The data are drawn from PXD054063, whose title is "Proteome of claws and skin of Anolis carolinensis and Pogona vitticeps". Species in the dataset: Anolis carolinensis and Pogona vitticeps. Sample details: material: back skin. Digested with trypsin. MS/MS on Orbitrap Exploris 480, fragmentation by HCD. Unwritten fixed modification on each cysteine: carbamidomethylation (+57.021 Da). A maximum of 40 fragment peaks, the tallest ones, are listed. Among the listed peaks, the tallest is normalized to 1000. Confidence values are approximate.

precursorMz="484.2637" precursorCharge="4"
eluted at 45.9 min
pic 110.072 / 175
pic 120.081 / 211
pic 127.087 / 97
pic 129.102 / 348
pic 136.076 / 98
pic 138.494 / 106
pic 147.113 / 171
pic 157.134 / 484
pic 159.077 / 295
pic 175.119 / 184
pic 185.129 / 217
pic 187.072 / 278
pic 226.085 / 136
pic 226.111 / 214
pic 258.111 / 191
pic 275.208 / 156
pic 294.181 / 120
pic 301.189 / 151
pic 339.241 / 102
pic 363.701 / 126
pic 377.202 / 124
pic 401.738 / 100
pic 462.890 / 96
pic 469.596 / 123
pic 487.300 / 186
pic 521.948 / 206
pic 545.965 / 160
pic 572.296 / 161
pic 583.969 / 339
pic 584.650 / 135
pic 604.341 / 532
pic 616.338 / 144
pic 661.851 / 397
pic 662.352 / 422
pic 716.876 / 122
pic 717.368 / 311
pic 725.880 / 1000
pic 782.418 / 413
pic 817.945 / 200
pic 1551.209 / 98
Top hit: LADALQDLRGQHEAQIR
Certainty: almost certain
Formula: C81H136N28O27
Error: +6.6 ppm
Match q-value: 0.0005
Organism: Pogona vitticeps
Neutral mass: 1933.026 Da
Residues the ladder does not order: L1-A2, L8-Q11, A14-I16
Peak labels: 175.119 y1; 487.300 y4; 616.338 y5; 377.202 y6++; 604.341 y10++; 661.851 y11++; 725.880 y12++; 782.418 y13++; 521.948 y13+++; 817.945 y14++; 583.969 y15+++; 185.129 b2; 716.876 y12-H2O++; 717.368 y12-NH3++; 157.134 a2; 159.077 int AD-CO; 187.072 int AD; 258.111 int ADA; 110.072 immonium H; 662.352 y11++ M+1